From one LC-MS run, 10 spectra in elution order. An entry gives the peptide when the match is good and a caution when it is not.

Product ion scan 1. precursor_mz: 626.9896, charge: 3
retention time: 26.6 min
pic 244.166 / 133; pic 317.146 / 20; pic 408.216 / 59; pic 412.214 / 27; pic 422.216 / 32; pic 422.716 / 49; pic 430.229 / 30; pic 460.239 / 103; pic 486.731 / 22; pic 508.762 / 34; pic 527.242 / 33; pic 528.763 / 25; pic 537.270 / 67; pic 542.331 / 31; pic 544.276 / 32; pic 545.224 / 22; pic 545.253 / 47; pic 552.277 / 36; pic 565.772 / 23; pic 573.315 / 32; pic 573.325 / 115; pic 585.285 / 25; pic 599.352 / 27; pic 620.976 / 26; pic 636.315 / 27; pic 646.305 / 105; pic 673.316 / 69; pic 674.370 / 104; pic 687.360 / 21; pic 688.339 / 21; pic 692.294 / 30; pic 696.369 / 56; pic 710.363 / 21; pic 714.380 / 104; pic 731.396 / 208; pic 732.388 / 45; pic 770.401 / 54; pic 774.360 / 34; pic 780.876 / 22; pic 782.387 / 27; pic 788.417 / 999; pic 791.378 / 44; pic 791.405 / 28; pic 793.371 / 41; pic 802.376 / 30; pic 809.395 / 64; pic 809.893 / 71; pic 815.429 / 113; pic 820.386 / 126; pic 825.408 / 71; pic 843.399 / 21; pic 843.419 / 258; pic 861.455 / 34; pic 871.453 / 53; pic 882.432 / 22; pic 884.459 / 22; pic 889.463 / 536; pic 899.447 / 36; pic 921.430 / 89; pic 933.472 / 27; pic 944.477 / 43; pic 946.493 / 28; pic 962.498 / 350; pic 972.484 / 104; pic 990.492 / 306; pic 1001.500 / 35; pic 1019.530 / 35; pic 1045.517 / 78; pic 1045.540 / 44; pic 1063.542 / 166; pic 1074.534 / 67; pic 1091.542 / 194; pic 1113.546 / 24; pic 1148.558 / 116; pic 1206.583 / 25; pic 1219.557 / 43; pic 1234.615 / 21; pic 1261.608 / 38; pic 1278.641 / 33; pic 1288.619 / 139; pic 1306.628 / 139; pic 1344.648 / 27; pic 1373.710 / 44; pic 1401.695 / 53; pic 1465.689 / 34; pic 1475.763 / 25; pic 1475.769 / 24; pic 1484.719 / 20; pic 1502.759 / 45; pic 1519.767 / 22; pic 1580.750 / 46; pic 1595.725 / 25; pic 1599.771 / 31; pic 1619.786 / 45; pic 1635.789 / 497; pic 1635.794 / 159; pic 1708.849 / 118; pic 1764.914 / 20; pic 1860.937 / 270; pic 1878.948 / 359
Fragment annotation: {"244.17": "y2", "460.24": "y4", "573.33": "y5", "674.37": "y6", "731.40": "y7", "788.42": "y8", "889.46": "y9", "1580.75": "y15", "1708.85": "y16", "542.33": "b5", "599.35": "b6", "714.38": "b7", "843.42": "b8", "422.22": "b8^2", "990.49": "b9", "1091.54": "b10", "1148.56": "b11", "1306.63": "b13", "710.36": "b14^2", "1635.79": "b16", "770.40": "y8-H2O", "871.45": "y9-H2O", "696.37": "b7-H2O", "825.41": "b8-H2O", "972.48": "b9-H2O", "537.27": "b10-H2O^2", "565.77": "b11-H2O^2", "1288.62": "b13-H2O", "1401.70": "b14-H2O", "1502.76": "b15-H2O", "809.40": "b16-H2O^2", "809.89": "b16-NH3^2", "815.43": "a8", "962.50": "a9", "1063.54": "a10", "1278.64": "a13", "620.98": "precursor-H2O^3", "1878.95": "precursor", "317.15": "internal TGGT"}
Interpretation: GLKKDGDEFTGGTITDPK
Match probability: 99%
Formula: C81H131N21O30; Precursor mass error: +5.3 ppm; Share of listed intensity explained: 69%; Organism: Chryseobacterium nematophagum

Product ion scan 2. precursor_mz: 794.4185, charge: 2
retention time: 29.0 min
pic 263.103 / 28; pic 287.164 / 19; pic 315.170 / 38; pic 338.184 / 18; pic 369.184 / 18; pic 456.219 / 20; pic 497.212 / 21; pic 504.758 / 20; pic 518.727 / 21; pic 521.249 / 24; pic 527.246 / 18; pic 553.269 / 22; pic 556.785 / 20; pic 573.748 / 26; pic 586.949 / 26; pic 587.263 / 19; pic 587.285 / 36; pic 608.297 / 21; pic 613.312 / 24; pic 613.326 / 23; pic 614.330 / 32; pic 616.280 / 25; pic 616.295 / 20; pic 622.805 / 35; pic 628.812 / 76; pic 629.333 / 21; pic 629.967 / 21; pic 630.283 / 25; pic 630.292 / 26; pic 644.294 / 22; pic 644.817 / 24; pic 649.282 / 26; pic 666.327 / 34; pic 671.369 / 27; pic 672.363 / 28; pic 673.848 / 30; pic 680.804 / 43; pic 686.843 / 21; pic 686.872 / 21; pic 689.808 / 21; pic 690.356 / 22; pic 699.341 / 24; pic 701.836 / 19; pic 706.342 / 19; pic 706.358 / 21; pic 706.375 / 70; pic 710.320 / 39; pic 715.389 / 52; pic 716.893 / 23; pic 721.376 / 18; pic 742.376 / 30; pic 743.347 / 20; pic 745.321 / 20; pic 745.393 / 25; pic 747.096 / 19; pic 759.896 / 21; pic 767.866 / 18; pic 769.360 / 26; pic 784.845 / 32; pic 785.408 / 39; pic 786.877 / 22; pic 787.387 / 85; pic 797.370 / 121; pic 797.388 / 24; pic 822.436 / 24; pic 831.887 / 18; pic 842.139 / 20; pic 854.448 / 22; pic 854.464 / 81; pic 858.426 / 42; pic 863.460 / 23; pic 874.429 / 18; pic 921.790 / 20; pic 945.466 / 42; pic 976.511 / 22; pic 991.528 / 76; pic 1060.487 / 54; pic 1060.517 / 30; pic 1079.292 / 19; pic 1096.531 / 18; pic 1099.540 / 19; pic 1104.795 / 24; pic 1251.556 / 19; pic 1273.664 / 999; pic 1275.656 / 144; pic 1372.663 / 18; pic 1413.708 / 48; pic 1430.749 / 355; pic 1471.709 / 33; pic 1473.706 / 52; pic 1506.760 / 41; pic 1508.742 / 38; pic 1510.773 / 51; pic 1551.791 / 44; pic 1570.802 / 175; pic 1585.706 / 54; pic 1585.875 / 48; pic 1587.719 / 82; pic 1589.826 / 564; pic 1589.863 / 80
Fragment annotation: {"613.33": "y5", "854.46": "y7", "991.53": "y8", "1273.66": "y11", "686.87": "y12^2", "715.39": "y13^2", "315.17": "b4", "1413.71": "b14", "628.81": "y11-NH3^2", "785.41": "precursor-H2O^2"}
Interpretation: GTGVPNAHLQGMHLR
Match probability: 95%
Formula: C67H110N24O19S; Precursor mass error: +7.8 ppm; Share of listed intensity explained: 28%; Organism: Chryseobacterium nematophagum

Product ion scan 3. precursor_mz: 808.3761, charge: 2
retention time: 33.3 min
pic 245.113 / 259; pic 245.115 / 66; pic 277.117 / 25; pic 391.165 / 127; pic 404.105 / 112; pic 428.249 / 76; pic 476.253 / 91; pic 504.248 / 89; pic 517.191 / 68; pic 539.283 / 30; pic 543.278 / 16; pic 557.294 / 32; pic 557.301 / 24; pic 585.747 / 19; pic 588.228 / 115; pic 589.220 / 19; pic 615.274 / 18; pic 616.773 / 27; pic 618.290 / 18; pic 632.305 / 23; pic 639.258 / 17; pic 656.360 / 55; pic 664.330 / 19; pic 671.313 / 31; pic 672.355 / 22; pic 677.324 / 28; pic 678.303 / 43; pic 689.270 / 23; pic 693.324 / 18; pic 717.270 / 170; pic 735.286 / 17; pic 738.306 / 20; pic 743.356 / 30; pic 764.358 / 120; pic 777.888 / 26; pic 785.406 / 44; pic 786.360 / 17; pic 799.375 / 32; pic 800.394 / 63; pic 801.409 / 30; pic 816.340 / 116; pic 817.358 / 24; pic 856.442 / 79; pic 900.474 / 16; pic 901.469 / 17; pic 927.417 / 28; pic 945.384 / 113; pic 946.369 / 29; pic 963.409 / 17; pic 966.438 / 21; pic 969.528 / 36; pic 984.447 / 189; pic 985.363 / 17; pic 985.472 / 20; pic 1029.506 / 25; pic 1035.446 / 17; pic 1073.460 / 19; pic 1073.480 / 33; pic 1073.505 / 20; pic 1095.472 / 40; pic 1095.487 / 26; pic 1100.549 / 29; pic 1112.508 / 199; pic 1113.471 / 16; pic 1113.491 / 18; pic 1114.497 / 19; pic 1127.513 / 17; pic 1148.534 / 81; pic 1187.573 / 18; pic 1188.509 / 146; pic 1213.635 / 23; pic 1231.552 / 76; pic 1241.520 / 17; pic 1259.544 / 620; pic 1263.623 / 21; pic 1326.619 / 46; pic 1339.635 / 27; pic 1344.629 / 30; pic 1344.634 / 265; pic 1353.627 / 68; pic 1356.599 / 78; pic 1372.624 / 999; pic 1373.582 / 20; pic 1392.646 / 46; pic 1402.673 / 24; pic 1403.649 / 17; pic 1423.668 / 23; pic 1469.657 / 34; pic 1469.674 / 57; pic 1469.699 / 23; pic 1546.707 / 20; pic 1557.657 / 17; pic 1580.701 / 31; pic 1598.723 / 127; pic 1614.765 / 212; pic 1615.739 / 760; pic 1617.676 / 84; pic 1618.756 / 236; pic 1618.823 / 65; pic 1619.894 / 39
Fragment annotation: {"677.32": "y6", "764.36": "y7", "927.42": "y8", "984.45": "y9", "1112.51": "y10", "1339.64": "y12", "277.12": "b2", "391.17": "b3", "504.25": "b4", "632.31": "b5", "1469.66": "b13", "966.44": "y9-H2O", "1095.47": "y10-NH3", "615.27": "b5-NH3", "671.31": "b6-H2O", "1035.45": "b9-H2O", "476.25": "a4", "799.38": "precursor-H2O^2", "1615.74": "precursor"}
Interpretation: FENIQGYSNGEMVK
Match probability: 90%
Formula: C70H106N18O24S; Precursor mass error: +1.8 ppm; Share of listed intensity explained: 25%; Organism: Chryseobacterium nematophagum

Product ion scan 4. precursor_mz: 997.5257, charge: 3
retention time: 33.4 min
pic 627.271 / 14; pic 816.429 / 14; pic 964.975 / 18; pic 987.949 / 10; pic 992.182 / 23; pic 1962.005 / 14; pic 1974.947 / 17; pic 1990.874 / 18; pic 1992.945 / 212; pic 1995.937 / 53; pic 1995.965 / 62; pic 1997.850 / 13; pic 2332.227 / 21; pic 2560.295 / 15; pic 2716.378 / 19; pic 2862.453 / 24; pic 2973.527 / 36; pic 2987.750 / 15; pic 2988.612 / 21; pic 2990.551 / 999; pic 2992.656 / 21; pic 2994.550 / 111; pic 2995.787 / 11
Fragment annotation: {"1962.01": "y18", "2332.23": "y21", "2862.45": "y26", "2560.30": "b23", "2716.38": "b25", "2990.55": "precursor"}
Interpretation: KTSDNILEKPANIETSSFNNKVEGVQK
Match probability: 60%

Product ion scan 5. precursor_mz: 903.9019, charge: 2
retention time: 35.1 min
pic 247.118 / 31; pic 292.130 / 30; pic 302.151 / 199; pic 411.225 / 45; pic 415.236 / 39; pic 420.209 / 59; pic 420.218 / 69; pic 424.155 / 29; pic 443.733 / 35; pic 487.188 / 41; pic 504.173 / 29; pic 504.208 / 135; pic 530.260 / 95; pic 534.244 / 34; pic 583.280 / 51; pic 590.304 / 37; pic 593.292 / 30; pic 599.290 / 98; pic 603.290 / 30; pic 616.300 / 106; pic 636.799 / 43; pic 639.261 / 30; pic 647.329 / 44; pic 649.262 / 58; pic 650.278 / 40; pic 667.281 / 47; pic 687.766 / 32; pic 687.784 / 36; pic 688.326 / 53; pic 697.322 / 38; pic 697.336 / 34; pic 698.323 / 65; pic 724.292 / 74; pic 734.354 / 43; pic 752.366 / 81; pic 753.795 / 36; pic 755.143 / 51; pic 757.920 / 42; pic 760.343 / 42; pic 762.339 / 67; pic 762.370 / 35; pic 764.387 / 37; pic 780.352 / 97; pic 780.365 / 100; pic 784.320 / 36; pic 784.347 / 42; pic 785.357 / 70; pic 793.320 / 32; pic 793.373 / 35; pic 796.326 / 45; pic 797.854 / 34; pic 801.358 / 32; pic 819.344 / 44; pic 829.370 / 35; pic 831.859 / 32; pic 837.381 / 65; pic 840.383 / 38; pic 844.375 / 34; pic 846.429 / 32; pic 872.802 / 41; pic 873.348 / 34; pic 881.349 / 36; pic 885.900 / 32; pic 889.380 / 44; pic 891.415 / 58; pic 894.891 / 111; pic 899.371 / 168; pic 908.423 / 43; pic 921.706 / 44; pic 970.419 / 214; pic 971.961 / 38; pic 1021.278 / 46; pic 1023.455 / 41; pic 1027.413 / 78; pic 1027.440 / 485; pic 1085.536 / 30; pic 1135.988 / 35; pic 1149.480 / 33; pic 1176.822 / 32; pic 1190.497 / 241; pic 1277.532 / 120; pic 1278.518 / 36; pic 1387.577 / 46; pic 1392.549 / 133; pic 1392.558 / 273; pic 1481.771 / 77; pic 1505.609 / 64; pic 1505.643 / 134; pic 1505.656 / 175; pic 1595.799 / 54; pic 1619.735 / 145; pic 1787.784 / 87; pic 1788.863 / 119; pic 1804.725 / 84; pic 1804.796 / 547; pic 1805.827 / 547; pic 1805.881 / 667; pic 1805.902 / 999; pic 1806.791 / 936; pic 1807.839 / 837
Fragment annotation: {"420.21": "y4", "583.28": "y5", "697.32": "y6", "784.35": "y7", "899.37": "y8", "970.42": "y9", "1027.44": "y10", "1190.50": "y11", "1277.53": "y12", "639.26": "y12^2", "1392.56": "y13", "1505.64": "y14", "302.15": "b3", "415.24": "b4", "530.26": "b5", "780.37": "b7", "837.38": "b8", "908.42": "b9", "1023.46": "b10", "1387.58": "b13", "881.35": "y8-H2O", "687.78": "y13-H2O^2", "801.36": "y15-NH3^2", "599.29": "b6-H2O", "762.34": "b7-H2O", "752.37": "a7", "894.89": "precursor-H2O^2", "1806.79": "precursor", "292.13": "internal YGA"}
Interpretation: GMIIDSYGADSNYSGEK
Match probability: 99%
Formula: C76H115N19O30S; Precursor mass error: +6.3 ppm; Share of listed intensity explained: 35%

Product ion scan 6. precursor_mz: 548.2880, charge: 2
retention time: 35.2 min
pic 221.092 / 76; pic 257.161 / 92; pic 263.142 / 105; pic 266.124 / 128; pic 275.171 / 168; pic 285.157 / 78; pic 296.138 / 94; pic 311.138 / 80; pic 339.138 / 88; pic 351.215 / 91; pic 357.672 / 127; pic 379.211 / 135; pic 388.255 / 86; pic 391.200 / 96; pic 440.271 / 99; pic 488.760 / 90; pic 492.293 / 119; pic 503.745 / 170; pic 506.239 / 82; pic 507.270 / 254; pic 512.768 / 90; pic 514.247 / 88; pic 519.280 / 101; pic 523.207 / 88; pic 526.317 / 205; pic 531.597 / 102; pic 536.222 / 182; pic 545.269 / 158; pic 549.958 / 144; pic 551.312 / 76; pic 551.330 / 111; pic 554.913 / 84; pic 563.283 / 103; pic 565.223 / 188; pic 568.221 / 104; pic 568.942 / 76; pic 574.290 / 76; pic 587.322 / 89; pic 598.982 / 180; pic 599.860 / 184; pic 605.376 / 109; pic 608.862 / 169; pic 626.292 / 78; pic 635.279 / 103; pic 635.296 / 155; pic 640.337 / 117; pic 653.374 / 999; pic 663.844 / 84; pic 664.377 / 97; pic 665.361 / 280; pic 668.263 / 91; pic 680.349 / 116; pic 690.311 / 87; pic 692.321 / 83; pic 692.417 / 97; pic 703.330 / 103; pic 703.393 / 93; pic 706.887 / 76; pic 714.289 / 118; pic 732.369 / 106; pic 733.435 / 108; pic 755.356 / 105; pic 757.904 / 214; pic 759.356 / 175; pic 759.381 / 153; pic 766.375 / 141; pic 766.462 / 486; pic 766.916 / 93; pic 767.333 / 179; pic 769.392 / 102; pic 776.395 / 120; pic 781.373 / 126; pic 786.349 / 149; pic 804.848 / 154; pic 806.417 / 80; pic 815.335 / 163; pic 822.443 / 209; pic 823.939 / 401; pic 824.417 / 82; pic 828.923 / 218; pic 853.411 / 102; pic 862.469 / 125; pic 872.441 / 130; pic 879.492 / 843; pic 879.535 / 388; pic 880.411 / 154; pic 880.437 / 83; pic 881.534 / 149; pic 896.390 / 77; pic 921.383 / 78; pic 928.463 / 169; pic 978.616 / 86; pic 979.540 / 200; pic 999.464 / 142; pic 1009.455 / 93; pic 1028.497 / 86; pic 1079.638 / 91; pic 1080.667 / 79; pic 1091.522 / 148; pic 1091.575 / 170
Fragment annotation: {"275.17": "y3", "388.26": "y4", "551.31": "y5", "665.36": "y6", "879.49": "y8", "257.16": "y3-H2O", "862.47": "y8-NH3", "690.31": "b6-H2O"}
Interpretation: SELTNYLAGK
Match probability: 90%
Formula: C48H78N12O17; Precursor mass error: +0.6 ppm; Share of listed intensity explained: 12%

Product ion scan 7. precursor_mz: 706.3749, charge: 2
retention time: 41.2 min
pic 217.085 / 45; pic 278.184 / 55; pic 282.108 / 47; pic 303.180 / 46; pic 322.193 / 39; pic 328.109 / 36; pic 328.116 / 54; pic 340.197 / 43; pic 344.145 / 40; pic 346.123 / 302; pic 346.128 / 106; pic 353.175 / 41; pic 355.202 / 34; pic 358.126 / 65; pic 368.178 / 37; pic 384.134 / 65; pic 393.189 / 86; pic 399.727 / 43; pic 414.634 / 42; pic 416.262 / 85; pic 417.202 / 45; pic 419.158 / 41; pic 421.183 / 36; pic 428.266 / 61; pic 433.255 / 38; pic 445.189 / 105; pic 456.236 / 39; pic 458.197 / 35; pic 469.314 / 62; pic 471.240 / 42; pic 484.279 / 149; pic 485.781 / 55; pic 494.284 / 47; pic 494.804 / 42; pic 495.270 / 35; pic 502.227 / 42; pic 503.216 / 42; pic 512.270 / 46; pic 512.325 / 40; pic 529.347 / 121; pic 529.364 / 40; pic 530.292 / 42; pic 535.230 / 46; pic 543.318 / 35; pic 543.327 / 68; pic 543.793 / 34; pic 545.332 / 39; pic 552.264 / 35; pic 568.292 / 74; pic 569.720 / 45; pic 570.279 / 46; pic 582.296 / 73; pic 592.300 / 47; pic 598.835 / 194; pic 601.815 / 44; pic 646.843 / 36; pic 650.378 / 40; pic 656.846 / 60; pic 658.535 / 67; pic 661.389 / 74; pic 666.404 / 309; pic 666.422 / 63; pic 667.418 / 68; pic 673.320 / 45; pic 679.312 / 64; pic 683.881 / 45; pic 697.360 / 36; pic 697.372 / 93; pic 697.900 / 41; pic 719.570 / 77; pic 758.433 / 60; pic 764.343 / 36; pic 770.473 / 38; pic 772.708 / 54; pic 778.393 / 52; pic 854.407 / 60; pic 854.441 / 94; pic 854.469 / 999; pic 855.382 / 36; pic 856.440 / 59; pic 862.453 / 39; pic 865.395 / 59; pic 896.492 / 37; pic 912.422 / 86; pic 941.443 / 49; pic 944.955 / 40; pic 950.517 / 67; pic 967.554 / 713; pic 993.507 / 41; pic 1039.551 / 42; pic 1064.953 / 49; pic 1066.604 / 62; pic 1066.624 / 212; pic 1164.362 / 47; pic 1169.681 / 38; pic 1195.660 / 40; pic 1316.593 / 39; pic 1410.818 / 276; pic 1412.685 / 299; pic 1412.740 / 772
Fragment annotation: {"303.18": "y3", "416.26": "y4", "529.35": "y5", "666.40": "y6", "854.47": "y8", "967.55": "y9", "484.28": "y9^2", "1066.62": "y10", "1195.66": "y11", "217.09": "b2", "346.12": "b3", "445.19": "b4", "512.33": "y5-NH3", "950.52": "y9-NH3", "646.84": "y12-H2O^2", "328.12": "b3-H2O", "865.40": "b8-H2O", "417.20": "a4", "697.37": "precursor-H2O^2", "344.15": "internal DEV"}
Interpretation: TDEVLGMHIIGAR
Match probability: 99%
Formula: C60H102N18O19S; Precursor mass error: +4.5 ppm; Share of listed intensity explained: 40%; Organism: Chryseobacterium nematophagum

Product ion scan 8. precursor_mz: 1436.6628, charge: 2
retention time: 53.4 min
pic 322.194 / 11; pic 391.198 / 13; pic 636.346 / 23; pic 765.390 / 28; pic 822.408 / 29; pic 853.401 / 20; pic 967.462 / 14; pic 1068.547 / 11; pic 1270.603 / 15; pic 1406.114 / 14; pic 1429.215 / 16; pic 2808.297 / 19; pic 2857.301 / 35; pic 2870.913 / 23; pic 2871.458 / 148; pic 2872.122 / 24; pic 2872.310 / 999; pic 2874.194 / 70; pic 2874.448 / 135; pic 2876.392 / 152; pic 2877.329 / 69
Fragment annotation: {"636.35": "y5", "765.39": "y6", "822.41": "y7", "1068.55": "y9", "1270.60": "y11", "391.20": "b3", "853.40": "b7", "967.46": "b8", "2872.31": "precursor"}
Interpretation: LYNEYGLNSQSSM[Oxidation]VSDVFGESINFR
Match probability: 90%
Formula: C125H186N32O44S; Precursor mass error: +3.1 ppm; Share of listed intensity explained: 62%; Organism: Chryseobacterium nematophagum

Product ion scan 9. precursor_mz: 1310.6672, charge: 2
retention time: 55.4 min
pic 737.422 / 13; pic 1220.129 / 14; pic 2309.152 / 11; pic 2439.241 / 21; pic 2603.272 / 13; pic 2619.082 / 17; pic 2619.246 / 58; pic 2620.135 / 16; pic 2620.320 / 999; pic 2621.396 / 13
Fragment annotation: {"737.42": "y6", "2439.24": "b21", "1220.13": "b21^2", "2309.15": "b20-NH3", "2620.32": "precursor"}
Interpretation: AFIETNTPKFEYLDVDSINKLY
Match probability: 60%

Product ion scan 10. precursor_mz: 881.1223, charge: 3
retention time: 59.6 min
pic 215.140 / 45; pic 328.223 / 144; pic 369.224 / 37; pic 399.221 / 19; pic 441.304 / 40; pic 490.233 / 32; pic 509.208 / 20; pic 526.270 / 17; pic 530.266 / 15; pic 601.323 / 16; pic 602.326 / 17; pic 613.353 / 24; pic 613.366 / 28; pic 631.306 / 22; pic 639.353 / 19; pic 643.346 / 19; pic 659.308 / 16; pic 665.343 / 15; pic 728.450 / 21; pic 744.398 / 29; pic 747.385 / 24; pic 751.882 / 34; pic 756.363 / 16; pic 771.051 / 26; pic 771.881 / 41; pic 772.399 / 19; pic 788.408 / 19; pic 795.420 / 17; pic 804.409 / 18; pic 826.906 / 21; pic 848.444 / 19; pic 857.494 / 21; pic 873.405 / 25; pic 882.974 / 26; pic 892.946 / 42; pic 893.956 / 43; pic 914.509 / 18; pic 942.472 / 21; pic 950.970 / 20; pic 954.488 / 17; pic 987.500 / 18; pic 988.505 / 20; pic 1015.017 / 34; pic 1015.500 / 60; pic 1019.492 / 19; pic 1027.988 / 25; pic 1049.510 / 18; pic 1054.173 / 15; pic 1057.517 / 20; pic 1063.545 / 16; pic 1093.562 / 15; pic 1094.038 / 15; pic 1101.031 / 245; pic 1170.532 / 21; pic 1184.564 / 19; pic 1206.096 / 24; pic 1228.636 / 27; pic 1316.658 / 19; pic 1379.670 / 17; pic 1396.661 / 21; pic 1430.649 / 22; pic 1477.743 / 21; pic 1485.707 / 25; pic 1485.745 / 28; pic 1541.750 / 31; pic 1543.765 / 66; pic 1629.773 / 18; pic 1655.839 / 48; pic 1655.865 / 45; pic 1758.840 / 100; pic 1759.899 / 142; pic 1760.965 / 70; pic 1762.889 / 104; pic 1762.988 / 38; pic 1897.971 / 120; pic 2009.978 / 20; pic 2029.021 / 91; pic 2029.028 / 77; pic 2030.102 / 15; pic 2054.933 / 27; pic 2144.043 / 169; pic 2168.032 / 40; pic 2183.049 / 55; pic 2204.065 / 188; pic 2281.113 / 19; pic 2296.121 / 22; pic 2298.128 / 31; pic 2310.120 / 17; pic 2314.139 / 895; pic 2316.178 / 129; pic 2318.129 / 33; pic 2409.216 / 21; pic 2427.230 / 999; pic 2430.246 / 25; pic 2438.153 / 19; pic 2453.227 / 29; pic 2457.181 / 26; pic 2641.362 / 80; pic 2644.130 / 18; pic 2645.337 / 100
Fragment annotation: {"1485.75": "y12", "771.88": "y13^2", "1655.84": "y14", "892.95": "y15^2", "1897.97": "y16", "2029.02": "y17", "1015.02": "y17^2", "2144.04": "y18", "1101.03": "y19^2", "2314.14": "y20", "2427.23": "y21", "215.14": "b2", "328.22": "b3", "441.30": "b4", "613.35": "b6", "744.40": "b7", "857.49": "b8", "2183.05": "y19-H2O", "2296.12": "y20-H2O", "2409.22": "y21-H2O", "2009.98": "b18-NH3", "2641.36": "precursor", "509.21": "internal EHQN"}
Interpretation: TIIIGDMLELGEESMKEHQNILK
Match probability: 90%
Formula: C114H193N29O38S2; Precursor mass error: -2.0 ppm; Share of listed intensity explained: 56%; Organism: Chryseobacterium nematophagum

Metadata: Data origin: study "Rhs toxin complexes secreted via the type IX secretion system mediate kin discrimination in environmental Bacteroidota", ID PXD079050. The specimen is from Chryseobacterium nematophagum. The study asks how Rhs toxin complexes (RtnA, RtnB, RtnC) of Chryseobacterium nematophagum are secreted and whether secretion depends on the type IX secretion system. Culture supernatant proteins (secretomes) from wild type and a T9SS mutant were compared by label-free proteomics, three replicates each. Overnight culture supernatants were filtered and proteins precipitated with TCA, then digested with trypsin by FASP. Peptides were run by nanoLC on a C18 Aurora column coupled to a timsTOF HT in DDA-PASEF mode. Sample details: material: culture supernatant (secreted proteins); time: overnight culture; extract: TCA precipitation. Digest: trypsin. The experiment used timsTOF HT as its mass spectrometer.